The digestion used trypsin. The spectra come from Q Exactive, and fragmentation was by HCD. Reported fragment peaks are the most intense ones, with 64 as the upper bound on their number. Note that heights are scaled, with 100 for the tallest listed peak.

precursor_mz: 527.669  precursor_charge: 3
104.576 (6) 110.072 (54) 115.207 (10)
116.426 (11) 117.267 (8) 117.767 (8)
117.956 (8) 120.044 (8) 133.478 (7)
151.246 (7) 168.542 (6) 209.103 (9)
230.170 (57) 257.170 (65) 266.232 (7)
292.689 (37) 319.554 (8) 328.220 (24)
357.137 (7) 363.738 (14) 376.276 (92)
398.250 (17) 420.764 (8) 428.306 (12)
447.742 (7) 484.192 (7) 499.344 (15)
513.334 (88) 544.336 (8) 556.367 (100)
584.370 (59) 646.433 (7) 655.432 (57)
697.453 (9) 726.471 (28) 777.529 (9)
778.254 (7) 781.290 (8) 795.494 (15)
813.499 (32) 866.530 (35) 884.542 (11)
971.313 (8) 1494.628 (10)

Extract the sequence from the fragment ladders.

Given a precursor m/z of 527.669 and a charge of 3+, the neutral mass equals 1579.985 Da.

The y series is read from the C-terminus and starts from water plus a proton (19.018):
y1 376.276: +357.258 = K(+229.16)
y2 513.334: +137.058 = H
y3 584.370: +71.036 = A
y4 697.453: +113.083 = L/I
Delta mass, final y ion to intact peptide (MH+): 883.54 = a stretch that the mass alone does not identify

b series, read from the N-terminus, starting from a proton (1.007):
b2 428.306: +427.299 = possibly V + V, after taking off the terminal +229.16
b3 499.344: +71.038 = A
b4 556.367: +57.023 = G
b5 655.432: +99.065 = V
b6 726.471: +71.039 = A
b7 813.499: +87.028 = S
b8 884.542: +71.043 = A

From these steps alone: (427.299 Da)AGVASALAHK[TMT6plex]. L stands for leucine or isoleucine, which have the same mass.

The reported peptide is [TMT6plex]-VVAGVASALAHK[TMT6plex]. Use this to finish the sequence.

[TMT6plex]-VV weighs 427.300, for the gap of 427.299.
The whole peptide comes to 1579.982 Da, against 1579.985 measured.

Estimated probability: 99%
Ions assigned:
376.276 → y1
513.334 → y2
257.170 → y2++
584.370 → y3
292.689 → y3++
697.453 → y4
428.306 → b2
499.344 → b3
556.367 → b4
655.432 → b5
726.471 → b6
813.499 → b7
884.542 → b8
795.494 → b7-H2O
866.530 → b8-H2O
209.103 → AH internal
110.072 → imm. H
230.170 → intact tag